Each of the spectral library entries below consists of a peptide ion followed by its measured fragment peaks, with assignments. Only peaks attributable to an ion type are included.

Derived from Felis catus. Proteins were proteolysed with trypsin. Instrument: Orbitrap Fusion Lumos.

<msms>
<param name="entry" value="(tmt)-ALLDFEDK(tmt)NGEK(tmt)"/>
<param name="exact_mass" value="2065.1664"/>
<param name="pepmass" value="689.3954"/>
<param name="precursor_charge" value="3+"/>
<MZ>230.168 376.272 517.320 642.396 712.887 918.495 1033.526 301.204 883.480 683.712 826.939 120.080 414.288 752.918 527.371 770.399 562.332 273.211 574.833</MZ>
<RelativeIntensity>100 66 63 55 43 23 23 22 20 19 17 17 12 12 11 10 9 8 8</RelativeIntensity>
<label>"tag ion" "y1" "y5²⁺" "b4" "y8²⁺" "b6" "b7" "b1" "y11²⁺" "precursor-NH3³⁺" "y10²⁺" "imm F" "b2" "b9²⁺" "b3" "y9²⁺" "y3" "a1" "y6²⁺"</label>
</msms>
Confidence: 99%

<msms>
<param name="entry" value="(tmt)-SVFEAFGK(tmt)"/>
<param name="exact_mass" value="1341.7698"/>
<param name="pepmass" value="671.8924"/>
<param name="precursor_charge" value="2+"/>
<MZ>230.169 376.274 120.080 651.400 563.338 692.378 763.414 416.269 317.201 927.510 580.363 433.296 1026.576 780.440 745.406 910.482 388.275 662.887 664.386</MZ>
<RelativeIntensity>100 72 59 45 44 43 42 39 39 37 35 35 25 24 16 16 15 14 12</RelativeIntensity>
<label>"tag ion" "y1" "imm F" "y4" "b3" "b4" "b5" "b2" "b1" "y6" "y3" "y2" "y7" "y5" "b5-H2O" "b6" "a2" "precursor-H2O²⁺" "a4"</label>
</msms>
Confidence: 99%

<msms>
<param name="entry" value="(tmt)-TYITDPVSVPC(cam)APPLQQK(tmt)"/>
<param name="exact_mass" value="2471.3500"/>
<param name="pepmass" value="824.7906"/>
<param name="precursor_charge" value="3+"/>
<MZ>939.580 470.294 1267.699 1088.579 266.149 842.527 258.090 607.364 494.280 632.391 1106.591 230.169 504.333 708.411 329.127 421.768 376.275 1010.617 1187.647 634.353 1205.655 230.095 805.427 331.216 615.366 1170.651 745.476 436.254 579.368 1078.593</MZ>
<RelativeIntensity>100 92 46 45 39 34 29 25 24 21 20 19 18 18 17 15 13 12 11 11 10 10 9 9 8 7 7 6 5 4</RelativeIntensity>
<label>"y6" "y6²⁺" "y9" "b8-H2O" "internal APP" "y5" "internal PC(cam)" "b3" "b2" "y3" "b8" "tag ion" "y2" "b4" "internal PC(cam)A" "y5²⁺" "y1" "y7" "b9-H2O" "y9²⁺" "b9" "internal PC(cam)-CO" "b5-H2O" "b1" "y3-NH3" "y8" "y4" "internal PPLQ" "a3" "a8"</label>
</msms>
Confidence: 99%